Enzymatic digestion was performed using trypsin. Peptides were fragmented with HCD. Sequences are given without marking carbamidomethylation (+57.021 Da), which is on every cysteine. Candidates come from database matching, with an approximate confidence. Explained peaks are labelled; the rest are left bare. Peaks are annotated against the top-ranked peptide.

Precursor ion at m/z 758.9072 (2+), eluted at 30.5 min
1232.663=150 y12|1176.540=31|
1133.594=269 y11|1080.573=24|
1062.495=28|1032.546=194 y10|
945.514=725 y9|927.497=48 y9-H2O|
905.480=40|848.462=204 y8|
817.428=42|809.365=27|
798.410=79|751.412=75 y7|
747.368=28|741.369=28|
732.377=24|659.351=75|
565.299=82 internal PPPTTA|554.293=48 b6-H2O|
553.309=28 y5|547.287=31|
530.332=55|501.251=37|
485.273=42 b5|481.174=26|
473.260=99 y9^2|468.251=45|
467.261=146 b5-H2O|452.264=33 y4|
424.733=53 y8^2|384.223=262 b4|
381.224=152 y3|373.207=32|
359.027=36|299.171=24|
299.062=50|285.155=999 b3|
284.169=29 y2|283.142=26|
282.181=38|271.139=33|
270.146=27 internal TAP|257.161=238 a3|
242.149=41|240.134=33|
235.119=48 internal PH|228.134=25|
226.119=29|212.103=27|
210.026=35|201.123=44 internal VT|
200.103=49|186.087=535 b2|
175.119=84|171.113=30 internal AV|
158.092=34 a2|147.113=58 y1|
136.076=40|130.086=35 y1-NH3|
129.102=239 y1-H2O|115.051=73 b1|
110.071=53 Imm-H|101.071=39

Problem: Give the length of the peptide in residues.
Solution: 15 amino acid residues.

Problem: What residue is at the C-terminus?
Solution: Lysine, i.e. K.

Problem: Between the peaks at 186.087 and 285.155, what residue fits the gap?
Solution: The match is valine (V): gap 99.068, residue mass 99.068.

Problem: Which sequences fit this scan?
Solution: (carb)-AAVVTSPPPTTAPHK (secure)